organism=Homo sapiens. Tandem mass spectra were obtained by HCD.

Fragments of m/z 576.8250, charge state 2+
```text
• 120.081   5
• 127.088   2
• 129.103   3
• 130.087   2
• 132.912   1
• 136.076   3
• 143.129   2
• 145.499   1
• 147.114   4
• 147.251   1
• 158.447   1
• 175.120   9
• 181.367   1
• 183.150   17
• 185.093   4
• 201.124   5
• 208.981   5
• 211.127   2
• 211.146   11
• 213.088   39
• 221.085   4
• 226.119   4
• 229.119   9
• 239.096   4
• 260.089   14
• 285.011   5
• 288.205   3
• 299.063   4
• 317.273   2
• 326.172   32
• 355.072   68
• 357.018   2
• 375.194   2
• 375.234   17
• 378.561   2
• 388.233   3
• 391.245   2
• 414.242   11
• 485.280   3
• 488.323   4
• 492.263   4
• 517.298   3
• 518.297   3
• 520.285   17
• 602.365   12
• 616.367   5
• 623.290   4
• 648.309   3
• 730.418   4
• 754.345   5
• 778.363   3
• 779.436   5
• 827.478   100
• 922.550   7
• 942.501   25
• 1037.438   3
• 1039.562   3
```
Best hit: LPDPQNISLR
Estimated confidence: 0.99
Mods: none
Elemental formula: C50H85N15O16
Cleavages seen: 9 of 9
From protein: tRNA-splicing endonuclease subunit Sen15 (TSEN15, Q8WW01)
Position in protein: 161-170
Neutral mass: 1151.635 Da
Residues the ladder does not order: none
Peak labels: [(827.478, "y7+"), (213.088, "int PD"), (326.172, "b3+"), (942.501, "y8+"), (375.234, "y3+"), (520.285, "y9++"), (183.150, "a2+"), (602.365, "y5+"), (414.242, "y7++"), (211.146, "b2+"), (175.120, "y1+"), (201.124, "int IS"), (185.093, "int PD-CO"), (488.323, "y4+"), (730.418, "y6+"), (226.119, "int PQ"), (648.309, "b6-NH3+"), (1039.562, "y9+"), (288.205, "y2+")]